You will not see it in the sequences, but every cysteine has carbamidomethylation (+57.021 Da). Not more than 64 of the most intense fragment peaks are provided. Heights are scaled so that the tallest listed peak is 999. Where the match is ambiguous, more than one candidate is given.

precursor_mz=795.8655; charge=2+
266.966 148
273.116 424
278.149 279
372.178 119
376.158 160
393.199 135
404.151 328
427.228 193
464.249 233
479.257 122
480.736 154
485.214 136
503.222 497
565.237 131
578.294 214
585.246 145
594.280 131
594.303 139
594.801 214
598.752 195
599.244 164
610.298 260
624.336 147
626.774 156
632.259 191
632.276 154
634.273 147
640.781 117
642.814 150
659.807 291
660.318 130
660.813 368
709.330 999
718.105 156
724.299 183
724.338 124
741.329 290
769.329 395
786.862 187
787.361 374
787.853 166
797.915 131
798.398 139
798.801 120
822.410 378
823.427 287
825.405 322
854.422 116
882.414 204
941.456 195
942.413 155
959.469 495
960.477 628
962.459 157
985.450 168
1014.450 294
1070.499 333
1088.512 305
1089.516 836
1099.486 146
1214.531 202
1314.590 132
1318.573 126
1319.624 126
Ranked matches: {"SGQMVEHLMNSVMK": 0.99}
Mods: none
Mass error: -12.5 ppm
Bond coverage: 10 of 13
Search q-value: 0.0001
Measured neutral mass: 1589.716 Da
Peptide ends: one end was not made by the enzyme
Order not fixed by the main ion series: S1-Q3, M13-K14
Labelled peaks: 273.116 b(3)+, 278.149 y(2)+, 376.158 b(7)-H2O++, 404.151 b(4)+, 464.249 y(4)+, 479.257 internal VEHL, 485.214 b(5)-H2O+, 503.222 b(5)+, 578.294 y(5)+, 594.303 y(10)++, 598.752 b(11)-H2O++, 599.244 b(11)-NH3++, 632.276 b(6)+, 659.807 y(11)++, 709.330 y(6)+, 741.329 a(7)+, 769.329 b(7)+, 786.862 p-H2O++, 787.361 p-NH3++, 822.410 y(7)+, 882.414 b(8)+, 941.456 y(8)-H2O+, 959.469 y(8)+, 1070.499 y(9)-H2O+, 1088.512 y(9)+, 1214.531 b(11)+

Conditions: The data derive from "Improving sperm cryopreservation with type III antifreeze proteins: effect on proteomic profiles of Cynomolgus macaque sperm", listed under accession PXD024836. Proteins were subjected to digestion with trypsin. Measurements were performed with timsTOF Pro as the instrument.